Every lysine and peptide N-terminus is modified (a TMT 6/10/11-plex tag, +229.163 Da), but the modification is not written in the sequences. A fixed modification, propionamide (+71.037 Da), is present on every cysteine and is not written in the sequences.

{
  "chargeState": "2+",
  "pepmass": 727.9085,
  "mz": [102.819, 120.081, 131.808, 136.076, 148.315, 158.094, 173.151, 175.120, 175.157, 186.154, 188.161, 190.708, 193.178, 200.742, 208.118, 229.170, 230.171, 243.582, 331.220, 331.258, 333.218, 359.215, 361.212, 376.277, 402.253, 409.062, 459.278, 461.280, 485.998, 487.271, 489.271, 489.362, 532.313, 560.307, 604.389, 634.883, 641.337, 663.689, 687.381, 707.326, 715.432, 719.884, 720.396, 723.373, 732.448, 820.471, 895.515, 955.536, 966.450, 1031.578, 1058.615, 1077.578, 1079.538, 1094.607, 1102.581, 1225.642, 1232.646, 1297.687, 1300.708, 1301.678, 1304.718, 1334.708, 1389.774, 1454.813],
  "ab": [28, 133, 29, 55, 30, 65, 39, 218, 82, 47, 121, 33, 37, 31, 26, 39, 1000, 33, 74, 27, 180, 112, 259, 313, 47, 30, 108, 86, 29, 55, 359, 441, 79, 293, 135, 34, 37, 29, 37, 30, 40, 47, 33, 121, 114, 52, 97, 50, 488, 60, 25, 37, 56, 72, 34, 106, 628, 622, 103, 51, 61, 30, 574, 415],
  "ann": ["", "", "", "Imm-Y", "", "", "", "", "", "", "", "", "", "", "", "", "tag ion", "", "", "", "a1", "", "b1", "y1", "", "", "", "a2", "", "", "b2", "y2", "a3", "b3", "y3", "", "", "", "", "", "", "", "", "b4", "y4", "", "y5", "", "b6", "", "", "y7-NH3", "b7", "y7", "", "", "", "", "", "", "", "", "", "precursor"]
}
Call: MQAYQDIK [0.99]
Elemental formula: C59[13C]8H109N13[15N]2O18S | Mass error: +1.4 ppm | From protein: Neuronal membrane glycoprotein M6-b (Gpm6b, P35803) | Position in protein: 299-306 | Species: Mus musculus | Order taken from the database: none

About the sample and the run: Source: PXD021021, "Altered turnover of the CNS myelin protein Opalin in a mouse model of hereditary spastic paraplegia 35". Material from Mus musculus was analysed. Sample conditions: material: brain myelin; mixed conditions: wild type and FA2H knockout at 6, 13 and 17 months. Digestion enzyme: trypsin. Instrument | LTQ Orbitrap Velos. Fragments with a clear isotope pattern were recalculated as singly charged ions.